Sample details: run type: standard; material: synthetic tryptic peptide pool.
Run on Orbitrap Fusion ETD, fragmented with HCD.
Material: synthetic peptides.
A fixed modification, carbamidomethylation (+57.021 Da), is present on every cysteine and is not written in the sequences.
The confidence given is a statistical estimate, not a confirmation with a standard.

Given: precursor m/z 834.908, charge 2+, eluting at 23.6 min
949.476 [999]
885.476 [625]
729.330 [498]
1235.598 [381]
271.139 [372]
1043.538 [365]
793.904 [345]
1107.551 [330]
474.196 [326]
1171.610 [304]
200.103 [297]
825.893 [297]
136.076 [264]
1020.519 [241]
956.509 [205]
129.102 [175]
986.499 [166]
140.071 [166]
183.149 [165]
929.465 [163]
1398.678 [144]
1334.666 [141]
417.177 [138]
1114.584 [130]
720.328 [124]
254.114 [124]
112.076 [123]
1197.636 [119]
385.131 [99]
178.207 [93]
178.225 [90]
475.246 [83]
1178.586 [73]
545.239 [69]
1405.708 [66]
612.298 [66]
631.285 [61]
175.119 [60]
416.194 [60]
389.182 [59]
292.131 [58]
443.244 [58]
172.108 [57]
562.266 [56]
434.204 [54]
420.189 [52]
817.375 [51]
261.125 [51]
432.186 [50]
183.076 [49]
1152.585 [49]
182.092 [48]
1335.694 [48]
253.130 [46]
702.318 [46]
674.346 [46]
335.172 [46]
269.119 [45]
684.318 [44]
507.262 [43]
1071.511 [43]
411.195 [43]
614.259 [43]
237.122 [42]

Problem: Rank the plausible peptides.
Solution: QAAYGASAPSM(+15.99)TSAALR [99%]

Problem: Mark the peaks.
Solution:
  175.119 y(1)
  949.476 y(9)
  475.246 y(9) 2+
  1020.519 y(10)
  1107.551 y(11)
  1178.586 y(12)
  1235.598 y(13)
  1398.678 y(14)
  200.103 b(2)
  271.139 b(3)
  434.204 b(4)
  562.266 b(6)
  720.328 b(8)
  817.375 b(9)
  885.476 y(9)-CH4SO
  443.244 y(9)-CH4SO 2+
  956.509 y(10)-CH4SO
  1043.538 y(11)-CH4SO
  1114.584 y(12)-CH4SO
  1171.610 y(13)-CH4SO
  1334.666 y(14)-CH4SO
  1405.708 y(15)-CH4SO
  182.092 b(2)-H2O
  183.076 b(2)-NH3
  253.130 b(3)-H2O
  254.114 b(3)-NH3
  416.194 b(4)-H2O
  417.177 b(4)-NH3
  474.196 b(5)-NH3
  545.239 b(6)-NH3
  631.285 b(7)-H2O
  702.318 b(8)-H2O
  172.108 a(2)
  825.893 precursor-H2O 2+
  292.131 internal-AYG
  136.076 immonium Y